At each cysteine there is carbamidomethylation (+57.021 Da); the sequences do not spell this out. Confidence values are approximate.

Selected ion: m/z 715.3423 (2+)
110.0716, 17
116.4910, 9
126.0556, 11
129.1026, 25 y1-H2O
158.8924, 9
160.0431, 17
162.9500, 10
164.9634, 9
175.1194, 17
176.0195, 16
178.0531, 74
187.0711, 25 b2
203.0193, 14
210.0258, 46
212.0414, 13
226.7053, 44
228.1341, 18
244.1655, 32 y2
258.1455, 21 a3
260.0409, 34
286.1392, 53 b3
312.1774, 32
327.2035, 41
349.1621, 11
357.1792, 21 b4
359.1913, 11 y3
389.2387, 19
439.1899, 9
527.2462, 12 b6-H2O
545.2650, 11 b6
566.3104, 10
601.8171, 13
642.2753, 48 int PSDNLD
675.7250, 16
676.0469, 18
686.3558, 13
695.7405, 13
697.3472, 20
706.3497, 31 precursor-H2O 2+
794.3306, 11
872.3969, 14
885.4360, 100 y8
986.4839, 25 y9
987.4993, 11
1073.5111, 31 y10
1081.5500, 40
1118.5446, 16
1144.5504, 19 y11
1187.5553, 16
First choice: GEVASTPSDNLDPK, probability 99%
PTMs: none
Elemental formula: C59H96N16O25
Monoisotopic mass: 1428.6733 Da
Share of listed intensity explained: 40%
Bonds covered: 7 of 13
Protein match: E3 ubiquitin-protein ligase RNF8 (RNF8, O76064)
Residues: 193-206
Protein's organism: Homo sapiens
Observed mass: 1428.670 Da
Stretches of unproven order: G1-E2, P7-L11, P13-K14

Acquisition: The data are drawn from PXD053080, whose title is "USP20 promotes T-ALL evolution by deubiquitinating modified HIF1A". Material from Homo sapiens was analysed. Sample conditions: material: cell lysate immunoprecipitate; genotype: USP20-Flag overexpression; treatment: anti-Flag (USP20-Flag) pull-down. Enzymatic digestion was performed using trypsin. Recorded on Orbitrap Exploris 480. The software merged each recognised isotope cluster into one peak at charge 1.